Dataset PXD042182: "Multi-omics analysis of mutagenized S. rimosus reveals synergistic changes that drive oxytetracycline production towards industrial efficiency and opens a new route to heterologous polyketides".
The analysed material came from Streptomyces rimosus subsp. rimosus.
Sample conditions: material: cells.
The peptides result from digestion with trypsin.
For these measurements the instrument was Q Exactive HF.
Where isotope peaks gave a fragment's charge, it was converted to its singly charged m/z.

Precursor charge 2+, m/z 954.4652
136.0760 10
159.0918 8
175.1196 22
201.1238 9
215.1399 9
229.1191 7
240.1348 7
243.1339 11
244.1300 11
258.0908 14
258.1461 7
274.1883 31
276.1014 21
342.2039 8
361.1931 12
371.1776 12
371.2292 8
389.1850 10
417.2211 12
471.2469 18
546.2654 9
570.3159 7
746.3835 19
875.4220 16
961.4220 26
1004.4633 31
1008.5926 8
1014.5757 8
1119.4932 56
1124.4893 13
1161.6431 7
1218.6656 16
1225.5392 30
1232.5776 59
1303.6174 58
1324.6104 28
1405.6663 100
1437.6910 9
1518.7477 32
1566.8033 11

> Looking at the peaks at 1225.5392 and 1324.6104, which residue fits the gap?
The gap comes to 99.0712. The residue that fits is valine (V), residue mass 99.0684.

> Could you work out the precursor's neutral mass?
It comes to 1906.916 Da, via (m/z − 1.00728) × 2.

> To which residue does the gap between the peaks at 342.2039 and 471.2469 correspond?
The separation is 129.0430, consistent with glutamate (E) at residue mass 129.0426.

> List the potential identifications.
LDIEIVTYGEAEDADVR (99%)

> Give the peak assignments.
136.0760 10 immonium Y
159.0918 8 none
175.1196 22 y1+
201.1238 9 a2+
215.1399 9 none
229.1191 7 b2+
240.1348 7 none
243.1339 11 none
244.1300 11 none
258.0908 14 none
258.1461 7 none
274.1883 31 y2+
276.1014 21 none
342.2039 8 b3+
361.1931 12 none
371.1776 12 none
371.2292 8 none
389.1850 10 none
417.2211 12 none
471.2469 18 b4+
546.2654 9 none
570.3159 7 none
746.3835 19 none
875.4220 16 none
961.4220 26 y9+
1004.4633 31 none
1008.5926 8 none
1014.5757 8 none
1119.4932 56 none
1124.4893 13 y10+
1161.6431 7 none
1218.6656 16 none
1225.5392 30 y11+
1232.5776 59 none
1303.6174 58 none
1324.6104 28 y12+
1405.6663 100 none
1437.6910 9 y13+
1518.7477 32 none
1566.8033 11 none

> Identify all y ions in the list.
y1, y2, y9, y10, y11, y12 and y13.

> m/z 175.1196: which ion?
That peak, m/z 175.1196, is y1+: the last residue (R), charge 1+.